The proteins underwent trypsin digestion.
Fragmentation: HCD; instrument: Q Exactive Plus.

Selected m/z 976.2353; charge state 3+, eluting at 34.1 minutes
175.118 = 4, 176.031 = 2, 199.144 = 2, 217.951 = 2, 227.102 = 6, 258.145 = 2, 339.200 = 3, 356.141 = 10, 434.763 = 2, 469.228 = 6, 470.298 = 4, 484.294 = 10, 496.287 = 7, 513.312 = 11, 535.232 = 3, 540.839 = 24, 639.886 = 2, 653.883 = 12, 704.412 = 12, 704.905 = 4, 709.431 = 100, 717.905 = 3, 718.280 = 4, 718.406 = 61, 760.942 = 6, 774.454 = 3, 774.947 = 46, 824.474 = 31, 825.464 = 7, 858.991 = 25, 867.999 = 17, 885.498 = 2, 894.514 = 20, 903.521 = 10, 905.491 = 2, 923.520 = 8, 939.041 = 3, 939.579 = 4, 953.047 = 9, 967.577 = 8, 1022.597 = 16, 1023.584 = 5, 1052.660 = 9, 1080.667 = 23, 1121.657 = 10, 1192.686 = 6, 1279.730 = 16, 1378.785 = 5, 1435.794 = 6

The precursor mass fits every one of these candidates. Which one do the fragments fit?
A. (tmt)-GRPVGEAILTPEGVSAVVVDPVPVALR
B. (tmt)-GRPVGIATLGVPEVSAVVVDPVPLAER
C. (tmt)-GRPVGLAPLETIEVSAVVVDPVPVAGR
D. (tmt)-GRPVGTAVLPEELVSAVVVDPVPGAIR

D = (tmt)-GRPVGTAVLPEELVSAVVVDPVPGAIR. In terms of matched b and y ions, the counts are 2 for A, 1 for B, 1 for C and 22 for D.

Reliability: 99%
What each peak is: y1 175.118 | y5 513.312 | y7 709.431 | y8 824.474 | y9 923.520 | y10 1022.597 | y11 1121.657 | y12 1192.686 | y13 1279.730 | y14 1378.785 | b7²⁺ 434.763 | b8 967.577 | b8²⁺ 484.294 | b9 1080.667 | b9²⁺ 540.839 | b11²⁺ 653.883 | b12 1435.794 | b12²⁺ 718.406 | b13²⁺ 774.947 | b15²⁺ 867.999 | b16²⁺ 903.521 | b17²⁺ 953.047 | y5-NH3 496.287 | b15-H2O²⁺ 858.991 | b16-H2O²⁺ 894.514 | VV internal 199.144 | PE internal 227.102 | VGT internal 258.145 | PGAI internal 339.200 | PEE internal 356.141 | LPEE internal 469.228